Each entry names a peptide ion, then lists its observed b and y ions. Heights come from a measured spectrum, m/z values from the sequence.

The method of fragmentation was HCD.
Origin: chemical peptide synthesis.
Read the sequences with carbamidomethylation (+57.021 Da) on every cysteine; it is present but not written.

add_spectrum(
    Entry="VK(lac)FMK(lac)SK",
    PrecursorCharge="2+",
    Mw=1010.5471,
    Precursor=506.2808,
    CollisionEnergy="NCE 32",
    peaks=[(147.113, 8, "y1"), (234.145, 12, "y2"), (300.192, 38, "b2"), (356.689, 1, "y5++"), (389.712, 1, "b5++"), (434.261, 24, "y3"), (447.260, 6, "b3"), (456.747, 16, "y6++"), (565.301, 22, "y4"), (578.301, 1, "b4"), (712.370, 100, "y5"), (778.417, 1, "b5"), (865.449, 1, "b6"), (912.486, 27, "y6")]
)

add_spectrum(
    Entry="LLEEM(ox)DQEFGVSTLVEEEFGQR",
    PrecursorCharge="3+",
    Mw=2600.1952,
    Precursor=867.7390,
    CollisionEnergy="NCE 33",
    peaks=[(175.119, 52, "y1"), (227.175, 7, "b2"), (360.199, 24, "y3"), (507.267, 24, "y4"), (636.310, 18, "y5"), (765.353, 41, "y6"), (894.395, 86, "y7"), (993.464, 100, "y8"), (1004.424, 20, "b8"), (1106.548, 20, "y9"), (1151.493, 11, "b9"), (1207.595, 19, "y10"), (1208.514, 38, "b10"), (1294.627, 27, "y11"), (1307.582, 15, "b11"), (1450.717, 11, "y13")]
)

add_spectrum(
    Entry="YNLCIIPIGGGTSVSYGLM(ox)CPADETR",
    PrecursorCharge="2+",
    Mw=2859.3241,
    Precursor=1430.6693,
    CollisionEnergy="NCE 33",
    peaks=[(175.119, 18, "y1"), (276.167, 33, "y2"), (278.114, 100, "b2"), (391.198, 98, "b3"), (405.209, 29, "y3"), (688.326, 38, "y6")]
)

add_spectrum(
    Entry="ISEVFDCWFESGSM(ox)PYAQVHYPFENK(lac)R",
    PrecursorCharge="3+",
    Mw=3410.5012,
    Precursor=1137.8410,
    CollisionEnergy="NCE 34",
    peaks=[(175.119, 41, "y1"), (201.123, 27, "b2"), (330.166, 24, "b3"), (429.234, 12, "b4"), (489.278, 19, "y3"), (860.926, 18, "y13++"), (862.442, 100, "y6"), (1025.505, 45, "y7"), (1162.564, 56, "y8"), (1460.728, 17, "y11"), (1720.844, 19, "y13")]
)

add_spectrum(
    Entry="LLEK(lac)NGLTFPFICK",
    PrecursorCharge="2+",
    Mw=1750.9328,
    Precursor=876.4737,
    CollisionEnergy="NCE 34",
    peaks=[(147.113, 81, "y1"), (227.175, 100, "b2"), (556.334, 16, "b4"), (912.465, 15, "y7"), (1082.570, 17, "y9")]
)

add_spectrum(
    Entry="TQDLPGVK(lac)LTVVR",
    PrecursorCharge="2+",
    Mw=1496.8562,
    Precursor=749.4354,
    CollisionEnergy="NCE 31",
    peaks=[(175.119, 8, "y1"), (230.114, 28, "b2"), (274.187, 3, "y2"), (345.140, 72, "b3"), (373.256, 2, "y3"), (394.255, 1, "y6++"), (443.790, 1, "y7++"), (458.225, 7, "b4"), (472.300, 1, "y8++"), (474.303, 4, "y4"), (520.827, 29, "y9++"), (555.277, 1, "b5"), (577.369, 1, "y10++"), (587.388, 7, "y5"), (612.299, 1, "b6"), (711.367, 1, "b7"), (787.504, 9, "y6"), (886.572, 1, "y7"), (943.594, 11, "y8"), (1040.646, 100, "y9"), (1153.730, 7, "y10"), (1224.683, 1, "b11"), (1268.757, 17, "y11"), (1323.752, 1, "b12")]
)

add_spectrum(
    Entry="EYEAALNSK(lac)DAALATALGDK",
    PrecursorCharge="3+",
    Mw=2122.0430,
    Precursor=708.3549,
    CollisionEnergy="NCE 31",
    peaks=[(147.113, 8, "y1"), (262.140, 11, "y2"), (293.113, 24, "b2"), (302.669, 1, "y6++"), (319.161, 46, "y3"), (338.187, 1, "y7++"), (394.729, 1, "y8++"), (422.156, 13, "b3"), (432.245, 33, "y4"), (493.193, 13, "b4"), (503.282, 27, "y5"), (564.230, 27, "b5"), (597.270, 7, "b10++"), (604.330, 62, "y6"), (623.338, 5, "y12++"), (632.788, 7, "b11++"), (666.854, 2, "y13++"), (668.307, 2, "b12++"), (675.367, 100, "y7"), (677.314, 24, "b6"), (723.875, 2, "y14++"), (724.849, 1, "b13++"), (760.367, 1, "b14++"), (780.417, 1, "y15++"), (788.451, 61, "y8"), (791.357, 7, "b7"), (810.891, 1, "b15++"), (846.410, 1, "b16++"), (851.455, 1, "y17++"), (859.488, 48, "y9"), (878.389, 6, "b8"), (930.525, 24, "y10"), (997.507, 2, "y19++"), (1045.552, 60, "y11"), (1078.505, 1, "b9"), (1193.532, 4, "b10"), (1245.668, 6, "y12"), (1264.569, 3, "b11"), (1332.701, 4, "y13"), (1335.606, 3, "b12"), (1446.743, 2, "y14"), (1448.690, 1, "b13"), (1559.828, 1, "y15")]
)

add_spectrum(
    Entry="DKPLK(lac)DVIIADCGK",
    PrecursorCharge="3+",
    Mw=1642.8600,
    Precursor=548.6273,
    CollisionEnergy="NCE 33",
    peaks=[(147.113, 18, "y1"), (204.134, 24, "y2"), (244.129, 22, "b2"), (327.695, 4, "b5++"), (341.182, 41, "b3"), (385.208, 16, "b6++"), (434.742, 4, "b7++"), (454.266, 11, "b4"), (654.382, 22, "b5"), (769.409, 100, "b6"), (868.477, 90, "b7"), (981.562, 37, "b8"), (1094.646, 3, "b9")]
)

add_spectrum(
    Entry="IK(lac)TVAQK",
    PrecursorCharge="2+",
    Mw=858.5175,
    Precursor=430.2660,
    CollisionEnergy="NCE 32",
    peaks=[(147.113, 27, "y1"), (257.665, 1, "b4++"), (275.171, 10, "y2"), (314.207, 37, "b2"), (346.208, 27, "y3"), (373.724, 10, "y6++"), (415.255, 11, "b3"), (445.277, 15, "y4"), (514.324, 6, "b4"), (546.325, 100, "y5"), (585.361, 4, "b5"), (713.419, 1, "b6"), (746.441, 59, "y6")]
)

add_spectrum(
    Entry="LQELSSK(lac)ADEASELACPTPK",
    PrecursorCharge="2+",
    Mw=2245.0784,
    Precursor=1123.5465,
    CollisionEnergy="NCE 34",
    peaks=[(147.113, 9, "y1"), (242.150, 100, "b2"), (244.166, 54, "y2"), (371.193, 99, "b3"), (442.266, 41, "y4"), (484.277, 11, "b4"), (571.309, 7, "b5")]
)

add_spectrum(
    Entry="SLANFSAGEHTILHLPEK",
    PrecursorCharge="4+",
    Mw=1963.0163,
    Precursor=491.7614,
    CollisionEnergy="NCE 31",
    peaks=[(147.113, 41, "y1"), (201.123, 97, "b2"), (243.650, 1, "y4++"), (272.160, 21, "b3"), (276.155, 6, "y2"), (312.179, 2, "y5++"), (368.721, 3, "y6++"), (373.208, 100, "y3"), (386.203, 4, "b4"), (406.228, 2, "y10+++"), (425.235, 4, "y11+++"), (425.263, 4, "y7++"), (448.914, 3, "y12+++"), (477.925, 16, "y13+++"), (486.292, 18, "y4"), (526.947, 3, "y14+++"), (533.272, 2, "b5"), (544.317, 9, "y9++"), (614.801, 1, "b12++"), (623.351, 7, "y5"), (637.349, 18, "y11++"), (672.867, 65, "y12++"), (716.383, 52, "y13++"), (736.435, 16, "y6"), (748.362, 1, "b8"), (789.917, 31, "y14++"), (846.939, 6, "y15++"), (849.519, 7, "y7"), (950.567, 10, "y8"), (1087.626, 3, "y9"), (1115.512, 1, "b11"), (1273.690, 1, "y11")]
)

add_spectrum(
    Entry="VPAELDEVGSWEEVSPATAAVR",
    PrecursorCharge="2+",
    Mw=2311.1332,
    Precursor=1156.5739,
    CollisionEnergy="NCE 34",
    peaks=[(175.119, 35, "y1"), (197.128, 25, "b2"), (268.166, 15, "b3"), (345.224, 6, "y3"), (397.208, 26, "b4"), (416.262, 6, "y4"), (510.292, 5, "b5"), (625.319, 21, "b6"), (685.399, 32, "y7"), (754.362, 25, "b7"), (772.431, 46, "y8"), (853.430, 8, "b8"), (871.500, 29, "y9"), (1000.542, 19, "y10"), (1129.585, 30, "y11"), (1315.664, 21, "y12"), (1402.696, 23, "y13"), (1459.718, 100, "y14"), (1558.786, 28, "y15"), (1687.829, 13, "y16"), (1802.856, 13, "y17")]
)

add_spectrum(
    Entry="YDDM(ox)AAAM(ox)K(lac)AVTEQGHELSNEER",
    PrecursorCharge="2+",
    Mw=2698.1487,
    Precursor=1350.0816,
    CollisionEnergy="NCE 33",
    peaks=[(304.162, 30, "y2"), (634.279, 38, "y5"), (747.363, 43, "y6"), (876.406, 26, "y7"), (1013.465, 27, "y8"), (1070.486, 44, "y9"), (1198.545, 31, "y10"), (1327.587, 46, "y11"), (1428.635, 100, "y12"), (1527.703, 43, "y13"), (1598.740, 35, "y14"), (1798.857, 22, "y15")]
)

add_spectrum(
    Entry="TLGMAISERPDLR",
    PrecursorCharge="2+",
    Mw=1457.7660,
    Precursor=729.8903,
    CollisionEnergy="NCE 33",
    peaks=[(175.119, 13, "y1"), (215.139, 4, "b2"), (272.160, 8, "b3"), (288.203, 100, "y2"), (393.217, 1, "y6++"), (403.201, 2, "b4"), (403.230, 1, "y3"), (436.733, 1, "y7++"), (474.238, 3, "b5"), (500.283, 4, "y4"), (528.793, 1, "y9++"), (594.314, 1, "y10++"), (622.824, 3, "y11++"), (656.384, 3, "y5"), (679.366, 1, "y12++"), (872.458, 2, "y7"), (959.498, 4, "b9"), (985.543, 2, "y8"), (1056.551, 2, "b10"), (1056.580, 2, "y9"), (1171.578, 89, "b11"), (1244.642, 3, "y11"), (1284.662, 3, "b12")]
)